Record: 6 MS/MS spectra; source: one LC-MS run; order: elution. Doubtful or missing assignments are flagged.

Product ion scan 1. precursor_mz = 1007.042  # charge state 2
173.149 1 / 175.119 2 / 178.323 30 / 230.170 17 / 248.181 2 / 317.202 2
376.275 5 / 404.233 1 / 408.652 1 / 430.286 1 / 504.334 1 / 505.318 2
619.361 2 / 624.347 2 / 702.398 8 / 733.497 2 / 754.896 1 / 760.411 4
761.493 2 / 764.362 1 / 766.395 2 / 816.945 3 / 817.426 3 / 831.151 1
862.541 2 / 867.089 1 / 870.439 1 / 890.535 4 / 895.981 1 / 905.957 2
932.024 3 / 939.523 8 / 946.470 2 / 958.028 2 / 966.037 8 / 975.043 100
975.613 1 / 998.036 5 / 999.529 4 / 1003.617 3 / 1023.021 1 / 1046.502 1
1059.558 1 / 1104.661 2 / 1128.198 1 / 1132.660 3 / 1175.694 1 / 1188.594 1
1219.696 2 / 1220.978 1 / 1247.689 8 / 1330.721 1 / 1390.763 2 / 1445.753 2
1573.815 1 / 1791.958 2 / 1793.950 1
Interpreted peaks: 376.275: y_1, 505.318: y_2, 619.361: y_3, 766.395: y_4, 317.202: b_1, 404.233: b_2, 761.493: b_3, 890.535: b_4, 1003.617: b_5, 1132.660: b_6, 1247.689: b_7, 624.347: b_7^2, 702.398: y_4-64, 817.426: y_5-64, 946.470: y_6-64, 1059.558: y_7-64, 1188.594: y_8-64, 1330.721: b_8-64, 1573.815: b_10-64, 733.497: a_3, 862.541: a_4, 1104.661: a_6, 1219.696: a_7, 975.043: prec-64^2, 998.036: prec-18^2, 230.170: whole tag
Rank 1: [TMT6plex]-SSK[TMT6plex]ELEDM[Oxidation]NQ[Deamidated]K[TMT6plex] (prob. 0.90); or [TMT6plex]-SSK[TMT6plex]ELEDM[Oxidation]N[Deamidated]QK[TMT6plex] (prob. 0.10)
The fragments leave the site open.
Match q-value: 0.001
Order not shown by the fragments: none

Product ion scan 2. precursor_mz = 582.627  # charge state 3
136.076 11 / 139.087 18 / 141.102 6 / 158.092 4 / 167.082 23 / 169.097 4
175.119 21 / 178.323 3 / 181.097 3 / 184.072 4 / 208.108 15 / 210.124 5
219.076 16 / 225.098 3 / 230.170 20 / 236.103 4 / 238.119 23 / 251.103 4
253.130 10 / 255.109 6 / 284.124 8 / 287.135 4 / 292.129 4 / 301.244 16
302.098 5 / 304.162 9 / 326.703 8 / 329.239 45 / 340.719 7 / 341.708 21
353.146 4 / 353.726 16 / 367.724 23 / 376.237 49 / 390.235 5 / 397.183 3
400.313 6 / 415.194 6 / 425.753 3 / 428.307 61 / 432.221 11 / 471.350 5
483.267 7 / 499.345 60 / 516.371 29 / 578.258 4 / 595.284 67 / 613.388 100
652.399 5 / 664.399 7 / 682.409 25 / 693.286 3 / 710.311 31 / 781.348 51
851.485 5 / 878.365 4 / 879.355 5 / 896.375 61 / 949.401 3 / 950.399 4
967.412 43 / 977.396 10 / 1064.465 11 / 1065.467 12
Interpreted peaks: 175.119: y_1, 304.162: y_2, 432.221: y_3, 595.284: y_4, 710.311: y_5, 781.348: y_6, 878.365: y_7, 949.401: y_8, 329.239: b_1, 428.307: b_2, 499.345: b_3, 613.388: b_4, 158.092: y_1-17, 287.135: y_2-17, 415.194: y_3-17, 578.258: y_4-17, 693.286: y_5-17, 682.409: b_5-18, 851.485: b_7-17, 301.244: a_1, 400.313: a_2, 471.350: a_3, 141.102: int. PA-28, 169.097: int. PA, 292.129: int. YQ, 353.146: int. SPAN[Ammonia-loss], 136.076: imm Y, 230.170: whole tag, 950.399: y_8 isotope
Rank 1: [TMT6plex]-VVANSPAN[Ammonia-loss]ADYQER (prob. 0.50)

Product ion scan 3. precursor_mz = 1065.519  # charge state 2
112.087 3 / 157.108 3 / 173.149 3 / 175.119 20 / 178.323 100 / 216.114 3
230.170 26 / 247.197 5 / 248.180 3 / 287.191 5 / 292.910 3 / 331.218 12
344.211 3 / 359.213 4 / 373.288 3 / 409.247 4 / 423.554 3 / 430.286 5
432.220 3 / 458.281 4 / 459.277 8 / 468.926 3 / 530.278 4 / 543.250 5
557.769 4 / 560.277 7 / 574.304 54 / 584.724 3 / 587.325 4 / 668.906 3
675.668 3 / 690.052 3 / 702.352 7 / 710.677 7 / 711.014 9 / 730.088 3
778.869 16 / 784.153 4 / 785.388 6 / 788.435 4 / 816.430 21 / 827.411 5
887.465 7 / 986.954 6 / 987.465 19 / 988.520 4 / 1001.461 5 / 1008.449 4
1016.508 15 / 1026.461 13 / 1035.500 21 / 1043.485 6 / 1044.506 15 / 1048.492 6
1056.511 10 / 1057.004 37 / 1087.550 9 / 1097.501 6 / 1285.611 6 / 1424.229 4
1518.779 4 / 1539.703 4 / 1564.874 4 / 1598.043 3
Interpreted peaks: 175.119: y_1, 432.220: y_3, 560.277: y_4, 1043.485: y_8, 557.769: y_9^2, 778.869: y_13^2, 331.218: b_1, 459.277: b_2, 574.304: b_3, 816.430: b_5, 887.465: b_6, 1016.508: b_7, 1087.550: b_8, 1285.611: b_10, 157.108: y_1-18, 543.250: y_4-17, 827.411: y_6-18, 1026.461: y_8-17, 1097.501: y_9-17, 1539.703: y_13-17, 788.435: a_5, 988.520: a_7, 1056.511: prec-18^2, 1057.004: prec-17^2, 112.087: imm R-17, 230.170: whole tag
Rank 1: [TMT6plex]-TQDIEAEAS[Dehydrated]EERQQER (prob. 0.65); or [TMT6plex]-TQDIEAEASEE[Dehydrated]RQQER (prob. 0.10); or [TMT6plex]-TQDIEAEASE[Dehydrated]ERQQER (prob. 0.10)
The fragments leave the site open.

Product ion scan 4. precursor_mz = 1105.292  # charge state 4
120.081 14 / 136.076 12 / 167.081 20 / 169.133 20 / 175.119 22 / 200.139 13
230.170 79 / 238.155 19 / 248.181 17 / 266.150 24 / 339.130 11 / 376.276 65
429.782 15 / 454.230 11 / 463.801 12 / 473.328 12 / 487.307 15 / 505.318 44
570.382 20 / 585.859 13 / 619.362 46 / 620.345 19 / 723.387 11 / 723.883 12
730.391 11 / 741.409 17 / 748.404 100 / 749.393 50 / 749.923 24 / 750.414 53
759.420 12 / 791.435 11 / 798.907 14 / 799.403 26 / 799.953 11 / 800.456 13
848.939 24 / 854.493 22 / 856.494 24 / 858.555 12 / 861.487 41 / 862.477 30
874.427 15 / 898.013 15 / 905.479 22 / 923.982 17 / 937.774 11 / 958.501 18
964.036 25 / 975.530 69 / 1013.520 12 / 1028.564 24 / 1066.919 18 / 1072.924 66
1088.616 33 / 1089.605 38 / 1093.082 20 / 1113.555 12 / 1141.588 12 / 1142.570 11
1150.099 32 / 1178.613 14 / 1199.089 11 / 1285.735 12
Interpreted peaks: 376.276: y_1, 505.318: y_2, 619.362: y_3, 748.404: y_4, 861.487: y_5, 975.530: y_6, 1088.616: y_7, 858.555: b_3, 429.782: b_3^2, 799.403: b_9^2, 848.939: b_10^2, 905.479: b_11^2, 487.307: y_2-18, 730.391: y_4-18, 958.501: y_6-17, 750.414: b_9-98^2, 799.953: b_10-98^2, 856.494: b_11-98^2, 230.170: whole tag, 800.456: b_10-98^2 isotope
Rank 1: [TMT6plex]-K[TMT6plex]RN[Deamidated]S[Phospho]LESQDVLT[Phospho]NQEDGPSISESPVLNIENEK[TMT6plex] (prob. 0.80); or [TMT6plex]-K[TMT6plex]RNS[Phospho]LESQ[Deamidated]DVLT[Phospho]NQEDGPSISESPVLNIENEK[TMT6plex] (prob. 0.05)

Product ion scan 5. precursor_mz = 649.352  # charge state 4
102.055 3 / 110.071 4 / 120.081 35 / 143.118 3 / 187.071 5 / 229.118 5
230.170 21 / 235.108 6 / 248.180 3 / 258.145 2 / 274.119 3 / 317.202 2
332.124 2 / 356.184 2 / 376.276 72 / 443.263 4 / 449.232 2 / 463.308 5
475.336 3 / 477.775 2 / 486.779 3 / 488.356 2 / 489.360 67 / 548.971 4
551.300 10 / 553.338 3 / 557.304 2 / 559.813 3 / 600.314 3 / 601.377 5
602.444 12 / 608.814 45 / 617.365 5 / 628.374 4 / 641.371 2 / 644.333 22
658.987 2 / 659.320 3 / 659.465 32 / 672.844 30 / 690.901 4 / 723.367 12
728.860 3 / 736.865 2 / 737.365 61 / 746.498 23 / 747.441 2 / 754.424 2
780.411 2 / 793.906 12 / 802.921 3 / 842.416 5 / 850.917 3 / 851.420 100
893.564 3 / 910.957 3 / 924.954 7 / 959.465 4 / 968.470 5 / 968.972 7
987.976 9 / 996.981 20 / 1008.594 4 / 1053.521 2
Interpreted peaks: 376.276: y_1, 489.360: y_2, 602.444: y_3, 659.465: y_4, 746.498: y_5, 893.564: y_6, 1008.594: y_7, 317.202: b_1, 443.263: b_5^2, 486.779: b_6^2, 551.300: b_7^2, 608.814: b_8^2, 644.333: b_9^2, 672.844: b_10^2, 737.365: b_11^2, 793.906: b_12^2, 851.420: b_13^2, 924.954: b_14^2, 968.470: b_15^2, 996.981: b_16^2, 1053.521: b_17^2, 802.921: y_13-18^2, 477.775: b_6-18^2, 842.416: b_13-18^2, 959.465: b_15-18^2, 987.976: b_16-18^2, 187.071: int. DA, 229.118: int. LD, 235.108: int. FS, 258.145: int. SGL, 102.055: imm E, 120.081: imm F, 230.170: whole tag, 968.972: b_15^2 isotope
Rank 1: [TMT6plex]-SGD[Dehydrated]GK[TMT6plex]SEDAGELDFSGLLK[TMT6plex] (prob. 0.50); or [TMT6plex]-S[Dehydrated]GDGK[TMT6plex]SEDAGELDFSGLLK[TMT6plex] (prob. 0.20); or [TMT6plex]-SGDGK[TMT6plex]S[Dehydrated]EDAGELDFSGLLK[TMT6plex] (prob. 0.15)
The fragments leave the site open.

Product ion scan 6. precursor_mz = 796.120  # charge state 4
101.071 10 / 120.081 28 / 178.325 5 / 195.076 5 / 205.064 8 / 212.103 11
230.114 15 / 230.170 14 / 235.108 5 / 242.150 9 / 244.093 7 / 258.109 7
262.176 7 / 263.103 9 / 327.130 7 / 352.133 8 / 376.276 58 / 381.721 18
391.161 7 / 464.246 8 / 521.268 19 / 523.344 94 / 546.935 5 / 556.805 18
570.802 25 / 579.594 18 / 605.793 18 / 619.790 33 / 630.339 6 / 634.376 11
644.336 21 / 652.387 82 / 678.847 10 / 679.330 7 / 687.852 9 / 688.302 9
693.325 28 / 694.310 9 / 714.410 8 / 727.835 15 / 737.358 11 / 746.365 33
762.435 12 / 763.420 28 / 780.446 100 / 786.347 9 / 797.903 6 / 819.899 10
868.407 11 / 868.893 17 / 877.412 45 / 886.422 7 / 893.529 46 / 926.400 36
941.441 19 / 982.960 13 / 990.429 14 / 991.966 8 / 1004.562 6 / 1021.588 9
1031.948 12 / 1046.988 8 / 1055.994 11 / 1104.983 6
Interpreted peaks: 376.276: y_1, 523.344: y_2, 262.176: y_2^2, 652.387: y_3, 780.446: y_4, 893.529: y_5, 1021.588: y_6, 634.376: y_3-18, 762.435: y_4-18, 763.420: y_4-17, 381.721: y_4-18^2, 1004.562: y_6-17, 212.103: int. QT-18, 230.114: int. QT, 235.108: int. FS, 242.150: int. QI, 244.093: int. EGG, 258.109: int. EQ, 101.071: imm Q, 120.081: imm F, 230.170: whole tag
Rank 1: [TMT6plex]-RIEGGS[Phospho]S[Phospho]N[Deamidated]VFSMFEQTQIQEFK[TMT6plex] (prob. 0.45); or [TMT6plex]-RIEGGSS[Phospho]NVFS[Phospho]MFEQTQIQEFK[TMT6plex] selected as M+1 (prob. 0.10); or [TMT6plex]-RIEGGS[Phospho]S[Phospho]NVFSMFEQTQIQEFK[TMT6plex] selected as M+1 (prob. 0.10); or [TMT6plex]-RIEGGS[Phospho]S[Phospho]NVFSMFEQ[Deamidated]TQIQEFK[TMT6plex] (prob. 0.10)

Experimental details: Source organism: Mus musculus. Recorded for this sample: strain: C57BL/6J; material: quadriceps muscle; extract: TiO2 phosphopeptide enrichment (acetyl-lysine flow-through); sex: male; mixed groups: young, aged, aged + Corylin, pooled reference. Proteins were subjected to digestion with trypsin. Instrument used: Orbitrap Fusion Lumos.